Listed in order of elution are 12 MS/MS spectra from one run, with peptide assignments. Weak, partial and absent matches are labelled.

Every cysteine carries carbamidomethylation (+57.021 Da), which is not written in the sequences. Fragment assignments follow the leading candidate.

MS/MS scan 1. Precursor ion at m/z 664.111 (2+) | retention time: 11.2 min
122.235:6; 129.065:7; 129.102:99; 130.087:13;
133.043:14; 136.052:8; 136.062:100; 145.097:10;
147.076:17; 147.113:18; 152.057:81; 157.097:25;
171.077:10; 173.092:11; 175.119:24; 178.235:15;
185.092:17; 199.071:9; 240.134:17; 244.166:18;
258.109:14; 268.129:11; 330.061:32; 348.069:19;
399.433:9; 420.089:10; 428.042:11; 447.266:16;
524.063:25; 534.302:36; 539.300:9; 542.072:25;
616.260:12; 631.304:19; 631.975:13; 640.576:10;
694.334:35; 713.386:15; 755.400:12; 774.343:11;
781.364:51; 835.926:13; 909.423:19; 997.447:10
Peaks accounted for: nothing assigned
Suggested sequence: unknown

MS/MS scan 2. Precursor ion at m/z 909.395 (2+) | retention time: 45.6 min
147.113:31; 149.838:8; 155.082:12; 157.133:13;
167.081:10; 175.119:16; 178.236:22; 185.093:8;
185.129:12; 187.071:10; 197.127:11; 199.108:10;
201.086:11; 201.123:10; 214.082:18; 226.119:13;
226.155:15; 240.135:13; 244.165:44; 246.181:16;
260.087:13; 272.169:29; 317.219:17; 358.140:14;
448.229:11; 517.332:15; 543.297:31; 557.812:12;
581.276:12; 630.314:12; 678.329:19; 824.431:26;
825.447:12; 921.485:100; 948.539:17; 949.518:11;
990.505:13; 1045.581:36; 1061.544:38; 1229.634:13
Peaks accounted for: 147.113 [y1], 214.082 [b3-H2O], 246.181 [y2], 260.087 [internal-SGD], 317.219 [y3], 517.332 [y5], 557.812 [y12-H3PO4++], 948.539 [y10], 1045.581 [y11], 1229.634 [y13-H3PO4]
Suggested sequence: GSSGDSDS(ph)PGSSSLSLAVK
Confidence in the match: fairly confident, 85%
Other possibilities: anything else - doubtful, 15%
Elemental formula: C69H117N20O35P
Order not fixed by the main ion series: G1-S8, G10-L14, S15-L16

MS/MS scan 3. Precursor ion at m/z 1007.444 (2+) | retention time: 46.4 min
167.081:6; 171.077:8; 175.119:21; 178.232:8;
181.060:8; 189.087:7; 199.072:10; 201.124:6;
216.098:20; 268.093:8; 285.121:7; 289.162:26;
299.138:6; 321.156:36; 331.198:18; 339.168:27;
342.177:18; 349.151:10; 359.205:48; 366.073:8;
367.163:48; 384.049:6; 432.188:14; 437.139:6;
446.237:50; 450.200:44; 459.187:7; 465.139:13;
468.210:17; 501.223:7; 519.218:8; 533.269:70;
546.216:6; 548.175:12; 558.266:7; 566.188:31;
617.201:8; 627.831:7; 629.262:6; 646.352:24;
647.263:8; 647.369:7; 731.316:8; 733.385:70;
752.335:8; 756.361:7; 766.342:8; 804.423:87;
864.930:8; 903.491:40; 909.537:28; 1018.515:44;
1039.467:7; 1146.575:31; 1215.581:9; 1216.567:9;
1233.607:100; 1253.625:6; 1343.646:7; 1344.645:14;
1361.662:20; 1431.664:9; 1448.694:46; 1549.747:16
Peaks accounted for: 171.077 [a2], 175.119 [y1], 181.060 [b2-H2O], 189.087 [internal-TS], 199.072 [b2], 201.124 [internal-VT], 216.098 [internal-SQ], 268.093 [b3-H3PO4], 342.177 [y3-NH3], 359.205 [y3], 366.073 [b3], 367.163 [b4-H3PO4], 446.237 [y4], 459.187 [internal-QSQD], 465.139 [b4], 468.210 [b5-H3PO4], 533.269 [y5], 548.175 [b5-H2O], 566.188 [b5], 646.352 [y6], 733.385 [y7], 804.423 [y8], 903.491 [y9], 1018.515 [y10], 1146.575 [y11], 1233.607 [y12], 1343.646 [y13-H2O], 1344.645 [y13-NH3], 1361.662 [y13], 1431.664 [y14-NH3], 1448.694 [y14], 1549.747 [y15]
Suggested sequence: (pyro)-QSS(ph)VTSQSQDVASLSSPSR
Confidence in the match: fairly confident, 90%
Other possibilities: (pyro)-QS(ph)SVTSQSQDVASLSSPSR - doubtful, 10%
Too few site-determining ions to place the modification firmly.
Elemental formula: C77H129N24O37P
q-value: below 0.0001
Order not fixed by the main ion series: Q1-S2, P17-S18

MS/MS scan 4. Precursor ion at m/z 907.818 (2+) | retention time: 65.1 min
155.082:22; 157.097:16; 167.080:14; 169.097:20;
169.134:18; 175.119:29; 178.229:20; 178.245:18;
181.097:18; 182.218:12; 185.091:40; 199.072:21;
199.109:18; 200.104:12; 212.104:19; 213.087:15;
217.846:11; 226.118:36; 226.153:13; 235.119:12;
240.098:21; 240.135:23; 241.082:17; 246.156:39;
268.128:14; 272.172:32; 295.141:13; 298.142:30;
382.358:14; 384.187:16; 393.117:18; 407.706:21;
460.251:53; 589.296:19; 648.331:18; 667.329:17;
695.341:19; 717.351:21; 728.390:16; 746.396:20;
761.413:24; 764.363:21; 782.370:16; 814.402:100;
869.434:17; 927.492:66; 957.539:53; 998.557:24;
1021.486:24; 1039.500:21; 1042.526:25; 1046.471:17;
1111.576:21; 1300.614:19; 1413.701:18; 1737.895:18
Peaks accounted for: nothing assigned
Suggested sequence: no reliable match

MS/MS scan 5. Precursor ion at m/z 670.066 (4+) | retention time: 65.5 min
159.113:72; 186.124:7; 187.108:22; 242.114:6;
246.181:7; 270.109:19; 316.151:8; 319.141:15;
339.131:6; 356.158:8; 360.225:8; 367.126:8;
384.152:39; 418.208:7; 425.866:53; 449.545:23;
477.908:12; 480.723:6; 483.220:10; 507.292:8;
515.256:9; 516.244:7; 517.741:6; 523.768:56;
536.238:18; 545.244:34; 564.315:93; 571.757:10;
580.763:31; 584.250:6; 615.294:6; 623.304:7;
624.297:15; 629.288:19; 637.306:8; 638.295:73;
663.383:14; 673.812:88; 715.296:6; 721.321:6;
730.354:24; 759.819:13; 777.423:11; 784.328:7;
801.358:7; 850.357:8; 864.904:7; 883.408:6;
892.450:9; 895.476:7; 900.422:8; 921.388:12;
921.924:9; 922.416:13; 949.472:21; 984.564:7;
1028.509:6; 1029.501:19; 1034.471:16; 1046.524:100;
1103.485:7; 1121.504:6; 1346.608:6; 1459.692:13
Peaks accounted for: 480.723 [y7++], 536.238 [y8-H2O++], 545.244 [y8++], 637.306 [y10++], 1028.509 [b22-H2O++]
Suggested sequence: AAWGGGYGAEGGAGLEALEEKVVY(ph)SR
Confidence in the match: doubtful, 35%
Other possibilities: anything else - leaning, 65%

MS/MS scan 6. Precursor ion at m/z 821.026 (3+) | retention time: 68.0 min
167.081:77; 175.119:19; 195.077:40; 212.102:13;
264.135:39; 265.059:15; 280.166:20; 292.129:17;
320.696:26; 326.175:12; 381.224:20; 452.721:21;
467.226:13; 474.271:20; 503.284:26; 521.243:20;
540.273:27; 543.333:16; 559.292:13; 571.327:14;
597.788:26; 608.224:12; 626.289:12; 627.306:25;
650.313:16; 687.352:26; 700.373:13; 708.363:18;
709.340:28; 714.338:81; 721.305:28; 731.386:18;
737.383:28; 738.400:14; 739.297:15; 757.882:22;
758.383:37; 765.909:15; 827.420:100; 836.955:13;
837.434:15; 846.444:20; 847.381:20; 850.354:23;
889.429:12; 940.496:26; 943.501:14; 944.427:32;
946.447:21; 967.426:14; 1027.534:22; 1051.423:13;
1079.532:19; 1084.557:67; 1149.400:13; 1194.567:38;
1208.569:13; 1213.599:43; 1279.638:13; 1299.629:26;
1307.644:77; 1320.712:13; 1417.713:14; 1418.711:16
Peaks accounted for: 175.119 [y1], 540.273 [y4], 608.224 [b6-H3PO4], 627.306 [y5], 714.338 [y6], 721.305 [b7-H3PO4], 827.420 [y7], 850.354 [b8-H3PO4], 940.496 [y8], 1027.534 [y9], 1051.423 [b10-H3PO4], 1084.557 [y10], 1149.400 [b10], 1213.599 [y11]
Suggested sequence: RS(ph)SAGS(ph)LESNVEGSIISSPHMR
Confidence in the match: tentative, 40%
Other possibilities: RSS(ph)AGS(ph)LESNVEGSIISSPHMR - tentative, 40%; RS(ph)S(ph)AGSLESNVEGSIISSPHMR - doubtful, 20%
Too few site-determining ions to place the modification firmly.

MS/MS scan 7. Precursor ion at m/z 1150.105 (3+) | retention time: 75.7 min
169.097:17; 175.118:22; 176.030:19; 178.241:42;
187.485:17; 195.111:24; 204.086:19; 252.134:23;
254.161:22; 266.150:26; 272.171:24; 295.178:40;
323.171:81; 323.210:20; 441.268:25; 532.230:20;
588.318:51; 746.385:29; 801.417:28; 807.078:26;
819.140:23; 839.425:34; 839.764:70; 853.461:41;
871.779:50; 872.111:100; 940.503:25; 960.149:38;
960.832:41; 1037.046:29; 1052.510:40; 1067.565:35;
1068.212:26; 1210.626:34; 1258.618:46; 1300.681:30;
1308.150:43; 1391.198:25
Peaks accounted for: nothing assigned
Suggested sequence: none found

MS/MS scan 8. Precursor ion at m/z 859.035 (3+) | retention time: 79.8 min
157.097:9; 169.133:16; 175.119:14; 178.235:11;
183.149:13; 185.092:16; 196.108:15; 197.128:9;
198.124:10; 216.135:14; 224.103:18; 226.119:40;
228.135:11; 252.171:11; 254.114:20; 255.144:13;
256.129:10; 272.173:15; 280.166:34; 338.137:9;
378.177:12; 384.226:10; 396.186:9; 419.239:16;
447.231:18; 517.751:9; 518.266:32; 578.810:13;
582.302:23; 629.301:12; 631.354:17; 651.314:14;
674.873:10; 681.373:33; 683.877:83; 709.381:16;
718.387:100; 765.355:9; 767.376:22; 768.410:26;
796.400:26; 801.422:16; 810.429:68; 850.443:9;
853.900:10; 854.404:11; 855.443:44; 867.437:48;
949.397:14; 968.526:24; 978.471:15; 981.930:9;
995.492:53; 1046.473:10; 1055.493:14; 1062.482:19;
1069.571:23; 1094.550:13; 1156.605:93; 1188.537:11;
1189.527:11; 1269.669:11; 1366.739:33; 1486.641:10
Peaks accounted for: nothing assigned
Suggested sequence: unknown

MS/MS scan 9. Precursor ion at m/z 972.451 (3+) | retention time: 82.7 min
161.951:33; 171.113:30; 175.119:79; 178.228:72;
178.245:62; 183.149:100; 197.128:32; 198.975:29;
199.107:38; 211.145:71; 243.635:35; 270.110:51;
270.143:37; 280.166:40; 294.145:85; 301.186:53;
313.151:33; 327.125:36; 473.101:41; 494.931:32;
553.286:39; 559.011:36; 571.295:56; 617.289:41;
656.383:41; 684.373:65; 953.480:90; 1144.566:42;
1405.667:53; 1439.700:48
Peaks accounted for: 183.149 [a2], 211.145 [b2], 270.110 [internal-PGD], 294.145 [y2], 553.286 [b5-H2O], 571.295 [b5], 617.289 [y5], 656.383 [a6], 684.373 [b6], 953.480 [b9]
Suggested sequence: LPLCSLPGDPGDGPQTELQRS(ph)PPEFQ
Confidence in the match: tentative, 50%
Other possibilities: LPLCSLPGDPGDGPQT(ph)ELQRSPPEFQ - doubtful, 10%; anything else - tentative, 40%
Too few site-determining ions to place the modification firmly.

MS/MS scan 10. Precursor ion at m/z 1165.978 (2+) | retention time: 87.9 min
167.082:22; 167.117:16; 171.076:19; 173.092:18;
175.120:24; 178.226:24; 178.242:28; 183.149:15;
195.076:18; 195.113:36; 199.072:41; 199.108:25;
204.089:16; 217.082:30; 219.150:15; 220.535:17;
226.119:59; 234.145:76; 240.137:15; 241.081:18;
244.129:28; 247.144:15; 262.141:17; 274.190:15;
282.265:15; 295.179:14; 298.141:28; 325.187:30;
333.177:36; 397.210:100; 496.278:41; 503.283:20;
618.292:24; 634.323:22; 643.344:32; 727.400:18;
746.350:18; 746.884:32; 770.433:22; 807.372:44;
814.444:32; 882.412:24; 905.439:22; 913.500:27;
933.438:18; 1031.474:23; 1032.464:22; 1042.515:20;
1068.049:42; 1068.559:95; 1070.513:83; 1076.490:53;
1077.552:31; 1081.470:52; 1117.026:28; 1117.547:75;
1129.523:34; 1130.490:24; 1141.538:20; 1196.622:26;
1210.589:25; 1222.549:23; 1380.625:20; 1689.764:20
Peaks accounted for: nothing assigned
Suggested sequence: none found

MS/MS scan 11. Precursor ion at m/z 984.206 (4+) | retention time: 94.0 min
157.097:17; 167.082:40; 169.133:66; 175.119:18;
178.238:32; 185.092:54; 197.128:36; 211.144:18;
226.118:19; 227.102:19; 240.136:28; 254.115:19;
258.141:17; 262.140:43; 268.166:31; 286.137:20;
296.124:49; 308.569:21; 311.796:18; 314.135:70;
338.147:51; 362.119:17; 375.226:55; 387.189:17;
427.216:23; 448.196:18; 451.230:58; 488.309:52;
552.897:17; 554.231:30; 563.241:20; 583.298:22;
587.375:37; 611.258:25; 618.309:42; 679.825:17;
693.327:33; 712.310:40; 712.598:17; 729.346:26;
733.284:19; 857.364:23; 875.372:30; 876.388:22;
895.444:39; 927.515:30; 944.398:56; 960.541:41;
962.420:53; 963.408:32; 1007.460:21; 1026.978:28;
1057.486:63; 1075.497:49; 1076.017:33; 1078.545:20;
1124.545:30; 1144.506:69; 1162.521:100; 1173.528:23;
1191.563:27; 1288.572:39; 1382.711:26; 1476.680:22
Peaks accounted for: 157.097 [internal-SP-CO], 167.082 [internal-SP-H2O], 169.133 [internal-PV-CO], 185.092 [internal-SP], 197.128 [internal-PV], 211.144 [internal-LP], 226.118 [b4++], 227.102 [internal-PE], 262.140 [y2], 268.166 [internal-PVA], 296.124 [internal-PSE-H2O], 314.135 [internal-PSE], 338.147 [b3], 375.226 [y3], 387.189 [internal-ASVE], 427.216 [internal-PSEL], 451.230 [b4], 488.309 [y4], 587.375 [y5], 611.258 [b5], 712.310 [b6], 857.364 [b7-H2O], 875.372 [b7], 944.398 [b8-H2O], 960.541 [y8], 1057.486 [b9-H2O], 1075.497 [b9], 1076.017 [y19-H3PO4++], 1124.545 [y20-H3PO4++], 1144.506 [b10-H2O], 1162.521 [b10], 1173.528 [y20++]
Suggested sequence: AEHICTYSLSPSELPVASVEKDS(ph)PES(ph)PFEVIIDK
Confidence in the match: tentative, 55%
Other possibilities: AEHICTYSLSPSELPVAS(ph)VEKDSPES(ph)PFEVIIDK - doubtful, 20%; AEHICTYSLSPSELPVAS(ph)VEKDS(ph)PESPFEVIIDK - doubtful, 15%
Too few site-determining ions to place the modification firmly.

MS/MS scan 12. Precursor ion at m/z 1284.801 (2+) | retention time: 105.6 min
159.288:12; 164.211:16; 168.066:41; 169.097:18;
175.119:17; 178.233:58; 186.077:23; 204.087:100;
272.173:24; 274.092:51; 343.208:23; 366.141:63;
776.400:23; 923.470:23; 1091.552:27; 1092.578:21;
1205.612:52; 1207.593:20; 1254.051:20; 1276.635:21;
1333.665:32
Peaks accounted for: nothing assigned
Suggested sequence: none found

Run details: Origin (species): Mus musculus. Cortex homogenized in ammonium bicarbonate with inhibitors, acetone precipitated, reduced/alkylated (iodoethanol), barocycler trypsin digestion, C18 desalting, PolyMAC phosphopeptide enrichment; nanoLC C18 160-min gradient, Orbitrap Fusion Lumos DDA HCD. Recorded for this sample: strain: C57; material: sensorimotor cortex homogenate; treatment: monomeric alpha-synuclein (control); time: 3 months post-injection; extract: phosphopeptide enrichment (PolyMAC). The protease used was trypsin. Precursors were fragmented using HCD; instrument: Orbitrap Fusion Lumos.